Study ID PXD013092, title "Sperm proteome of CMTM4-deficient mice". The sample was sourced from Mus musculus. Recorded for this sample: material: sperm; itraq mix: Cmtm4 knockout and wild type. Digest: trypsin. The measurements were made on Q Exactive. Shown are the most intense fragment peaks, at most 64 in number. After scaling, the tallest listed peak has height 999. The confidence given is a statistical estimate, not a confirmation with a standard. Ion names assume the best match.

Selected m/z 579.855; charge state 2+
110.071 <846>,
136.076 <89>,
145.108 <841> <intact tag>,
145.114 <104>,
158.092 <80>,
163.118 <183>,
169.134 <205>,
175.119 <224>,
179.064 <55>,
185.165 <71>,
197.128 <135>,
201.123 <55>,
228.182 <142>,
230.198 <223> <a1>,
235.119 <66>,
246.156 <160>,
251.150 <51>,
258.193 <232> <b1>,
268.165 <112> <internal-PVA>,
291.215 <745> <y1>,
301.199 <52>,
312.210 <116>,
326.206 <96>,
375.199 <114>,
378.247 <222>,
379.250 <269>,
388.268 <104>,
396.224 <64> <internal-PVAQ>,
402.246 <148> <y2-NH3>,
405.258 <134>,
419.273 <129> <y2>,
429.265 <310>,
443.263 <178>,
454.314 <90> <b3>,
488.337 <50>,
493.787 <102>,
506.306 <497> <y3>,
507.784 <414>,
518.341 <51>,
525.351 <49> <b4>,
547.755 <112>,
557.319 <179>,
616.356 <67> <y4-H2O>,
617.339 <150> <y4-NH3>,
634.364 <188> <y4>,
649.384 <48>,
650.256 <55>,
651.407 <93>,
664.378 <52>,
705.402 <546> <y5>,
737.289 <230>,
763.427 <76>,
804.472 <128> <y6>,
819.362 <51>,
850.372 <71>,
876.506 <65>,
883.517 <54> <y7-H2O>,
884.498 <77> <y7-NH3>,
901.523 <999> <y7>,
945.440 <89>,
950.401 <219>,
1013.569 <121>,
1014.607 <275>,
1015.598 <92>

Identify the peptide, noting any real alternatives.
(itraq4)-LPVAQSQK(itraq4), near certain, 99%